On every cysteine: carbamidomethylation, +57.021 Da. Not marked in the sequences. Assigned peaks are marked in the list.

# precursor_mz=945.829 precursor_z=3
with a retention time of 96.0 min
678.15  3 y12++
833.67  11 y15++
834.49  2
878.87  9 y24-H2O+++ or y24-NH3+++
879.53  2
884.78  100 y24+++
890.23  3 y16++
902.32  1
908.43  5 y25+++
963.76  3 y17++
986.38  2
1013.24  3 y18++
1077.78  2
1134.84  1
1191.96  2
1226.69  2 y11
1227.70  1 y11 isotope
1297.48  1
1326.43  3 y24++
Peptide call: IAPGDNNEVFIPVDKPHGTIYAQLAR - 90%
Formula: C128H199N35O38
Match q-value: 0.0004
Order not fixed by the main ion series: P3-E8, P12-D14, P16-R26

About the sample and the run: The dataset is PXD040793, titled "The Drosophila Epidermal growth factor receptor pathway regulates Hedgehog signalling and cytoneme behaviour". Species sampled: Drosophila melanogaster. Recorded for this sample: material: whole larvae; genotype: act-Gal4, Gal80ts > UAS-Ihog-RFP; treatment: RFP-Trap pull-down of Ihog-RFP; time: 18 h transgene expression; extract: RFP-Trap immunoprecipitate. Digestion: trypsin. Instrument and fragmentation method: LTQ Orbitrap Velos, CID. The fragment scans are low resolution (about ±0.5 m/z).